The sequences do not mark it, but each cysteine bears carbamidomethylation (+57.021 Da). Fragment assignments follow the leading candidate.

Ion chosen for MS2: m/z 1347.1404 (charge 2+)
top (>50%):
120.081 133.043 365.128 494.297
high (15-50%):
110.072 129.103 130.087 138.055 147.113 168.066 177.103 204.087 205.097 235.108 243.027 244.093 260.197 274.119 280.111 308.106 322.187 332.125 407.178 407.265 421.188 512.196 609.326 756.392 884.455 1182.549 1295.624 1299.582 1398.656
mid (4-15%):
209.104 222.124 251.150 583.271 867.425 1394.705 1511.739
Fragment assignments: 147.113: y1 | 260.197: y2 | 407.265: y3 | 494.297: y4 | 609.326: y5 | 756.392: y6 | 884.455: y7 | 1299.582: y11 | 1398.656: y12 | 1511.739: y13 | 205.097: b2 | 365.128: b3 | 512.196: b4 | 1182.549: b10 | 1295.624: b11 | 1394.705: b12 | 129.103: y1-H2O | 130.087: y1-NH3 | 867.425: y7-NH3 | 177.103: a2 | 209.104: internal-AH | 235.108: internal-SF | 244.093: internal-DQ | 251.150: internal-HL | 280.111: internal-FC-CO | 308.106: internal-FC | 322.187: internal-LAH | 407.178: internal-CFV | 110.072: immonium H | 120.081: immonium F | 133.043: immonium C(cam)
Best hit: GFCFVSYLAHLVGDQDQFDSFLK
Confidence: 0.99
Elemental formula: C125H177N29O36S
Monoisotopic mass: 2692.2632 Da
Precursor mass error: +1.1 ppm
Bond coverage: 13 of 22
From protein: Aminopeptidase B (RNPEP, Q9H4A4)
Location: 417-439

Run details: Taxon: Homo sapiens. Conditions of this sample: strain: ZR-75-1; material: cultured breast cancer cells; health: breast carcinoma cell line; method: label-free LC-MS/MS, Q Exactive. Proteins were proteolysed with trypsin. Fragmentation technique: HCD.